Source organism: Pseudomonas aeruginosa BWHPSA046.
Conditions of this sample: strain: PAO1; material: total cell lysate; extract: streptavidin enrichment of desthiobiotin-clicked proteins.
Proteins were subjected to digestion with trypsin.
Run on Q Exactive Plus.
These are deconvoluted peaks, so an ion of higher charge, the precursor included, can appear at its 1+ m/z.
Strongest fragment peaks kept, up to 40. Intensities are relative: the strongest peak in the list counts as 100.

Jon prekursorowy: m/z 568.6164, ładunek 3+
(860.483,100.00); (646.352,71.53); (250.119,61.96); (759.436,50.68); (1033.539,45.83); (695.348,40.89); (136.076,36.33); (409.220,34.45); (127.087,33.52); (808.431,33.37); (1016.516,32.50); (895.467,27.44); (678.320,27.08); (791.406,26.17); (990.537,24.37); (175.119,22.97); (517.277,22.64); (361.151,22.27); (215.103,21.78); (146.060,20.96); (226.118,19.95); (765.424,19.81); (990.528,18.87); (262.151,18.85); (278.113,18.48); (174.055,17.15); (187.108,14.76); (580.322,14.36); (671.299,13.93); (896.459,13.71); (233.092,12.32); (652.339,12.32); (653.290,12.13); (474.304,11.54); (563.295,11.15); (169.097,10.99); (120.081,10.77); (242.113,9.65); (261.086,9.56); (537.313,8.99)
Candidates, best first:
1) VDGPSNTPQLDK(carb)FSR (0.90)
PTMs: carbamylation on K12 | Chemical formula: C72H114N22O26 | Share of listed intensity explained: 40% | Backbone bonds with an ion: 8 of 14 | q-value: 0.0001 | Residues the ladder does not order: V1-D2, G3-T7, P8-Q9
Annotated peaks: 120.081 -> imm. F, 175.119 -> y1, 187.108 -> a2, 215.103 -> b2, 242.113 -> internal GPS, 262.151 -> y2, 409.220 -> y3, 517.277 -> y8^2+, 563.295 -> y4-NH3, 580.322 -> y4, 653.290 -> b7-H2O, 671.299 -> b7, 678.320 -> y5-NH3, 695.348 -> y5, 791.406 -> y6-NH3, 808.431 -> y6, 1016.516 -> y8-NH3, 1033.539 -> y8